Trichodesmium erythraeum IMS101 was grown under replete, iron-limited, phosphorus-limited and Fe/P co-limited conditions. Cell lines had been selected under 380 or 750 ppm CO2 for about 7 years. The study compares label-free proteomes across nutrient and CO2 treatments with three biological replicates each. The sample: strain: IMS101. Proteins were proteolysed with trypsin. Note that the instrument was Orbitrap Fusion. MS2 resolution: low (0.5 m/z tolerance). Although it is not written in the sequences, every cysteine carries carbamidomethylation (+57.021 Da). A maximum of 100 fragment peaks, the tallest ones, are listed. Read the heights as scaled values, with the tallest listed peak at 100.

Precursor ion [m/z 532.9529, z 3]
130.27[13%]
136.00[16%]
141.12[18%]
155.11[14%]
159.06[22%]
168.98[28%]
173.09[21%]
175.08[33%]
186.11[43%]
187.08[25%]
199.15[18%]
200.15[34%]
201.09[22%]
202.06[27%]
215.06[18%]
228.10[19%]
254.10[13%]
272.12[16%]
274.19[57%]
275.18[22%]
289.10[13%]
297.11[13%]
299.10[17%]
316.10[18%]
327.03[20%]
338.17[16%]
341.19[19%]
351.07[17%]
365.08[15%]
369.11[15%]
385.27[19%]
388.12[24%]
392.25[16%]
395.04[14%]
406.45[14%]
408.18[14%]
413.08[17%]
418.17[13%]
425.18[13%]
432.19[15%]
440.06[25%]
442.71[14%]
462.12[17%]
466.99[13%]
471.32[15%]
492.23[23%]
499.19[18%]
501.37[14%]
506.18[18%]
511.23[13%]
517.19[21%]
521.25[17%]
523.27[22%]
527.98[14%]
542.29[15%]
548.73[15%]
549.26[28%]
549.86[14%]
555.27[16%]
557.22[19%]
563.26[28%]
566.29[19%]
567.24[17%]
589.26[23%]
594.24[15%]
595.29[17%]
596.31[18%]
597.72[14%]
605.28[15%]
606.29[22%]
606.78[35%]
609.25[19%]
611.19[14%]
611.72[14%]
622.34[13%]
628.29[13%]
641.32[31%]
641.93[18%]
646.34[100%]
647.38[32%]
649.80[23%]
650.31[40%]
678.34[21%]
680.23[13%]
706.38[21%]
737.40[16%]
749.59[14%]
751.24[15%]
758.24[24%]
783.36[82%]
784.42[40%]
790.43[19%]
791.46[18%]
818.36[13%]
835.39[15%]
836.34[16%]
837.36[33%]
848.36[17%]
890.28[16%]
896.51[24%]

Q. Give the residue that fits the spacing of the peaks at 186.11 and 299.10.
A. Peak-to-peak difference 112.99; matches leucine or isoleucine (L/I), residue mass 113.08.

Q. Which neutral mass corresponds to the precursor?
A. Applying (m/z − 1.00728) × 3 yields 1595.837 Da.

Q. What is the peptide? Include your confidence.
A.
1. ANLSNSNLHGSILTR (prob. 99%)

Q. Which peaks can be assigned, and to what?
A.
175.08,y1
589.26,y5
646.34,y6
783.36,y7
392.25,y7^2
896.51,y8
549.26,y10^2
606.78,y11^2
650.31,y12^2
706.38,y13^2
186.11,b2
299.10,b3
168.98,b2-NH3
369.11,b4-NH3
647.38,y6 M+1
784.42,y7 M+1

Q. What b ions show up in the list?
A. b2 and b3.

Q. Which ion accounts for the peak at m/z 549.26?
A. The peak at m/z 549.26 belongs to y10^2, i.e. the last 10 residues (SNLHGSILTR), charge 2+.